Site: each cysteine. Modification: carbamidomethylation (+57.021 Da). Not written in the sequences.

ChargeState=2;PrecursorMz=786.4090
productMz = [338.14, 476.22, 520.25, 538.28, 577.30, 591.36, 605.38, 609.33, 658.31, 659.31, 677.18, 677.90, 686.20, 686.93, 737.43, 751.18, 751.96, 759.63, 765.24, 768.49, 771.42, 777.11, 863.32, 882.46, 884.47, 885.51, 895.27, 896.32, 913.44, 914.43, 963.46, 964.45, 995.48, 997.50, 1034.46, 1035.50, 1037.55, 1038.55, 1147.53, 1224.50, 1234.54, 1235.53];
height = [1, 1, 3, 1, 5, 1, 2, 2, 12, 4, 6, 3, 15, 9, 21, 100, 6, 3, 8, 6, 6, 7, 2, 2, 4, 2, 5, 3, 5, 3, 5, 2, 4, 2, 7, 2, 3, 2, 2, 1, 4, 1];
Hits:
1) TVHSLACLLTQYR[+10.0083], 0.90
Elemental formula: C62[13C]6H112N16[15N]4O20S; Bonds covered: 8 of 12; Protein: Multifunctional protein CAD (CAD, P27708); Location: 2086-2098; Neutral mass: 1570.803 Da
Ion assignments: {"b7-H2O": 751.18, "y11 2+": 686.20, "y8": 1034.46, "y7": 963.46, "y4": 577.30, "b9": 995.48, "y10": 1234.54, "b5-H2O": 520.25, "y9": 1147.53, "y8 isotope": 1035.50, "b6": 609.33, "b8": 882.46, "y7 isotope": 964.45, "b3": 338.14, "y10 isotope": 1235.53, "y3": 476.22, "b5": 538.28}

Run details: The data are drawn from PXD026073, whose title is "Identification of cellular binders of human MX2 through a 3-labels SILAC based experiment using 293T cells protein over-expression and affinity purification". The sample was taken from Homo sapiens. Conditions of this sample: strain: 293T; material: cell lysate; extract: streptavidin affinity purification. Proteolytic enzyme: trypsin. For these measurements the instrument was LTQ Orbitrap Velos. The fragment scans are low resolution (about ±0.5 m/z).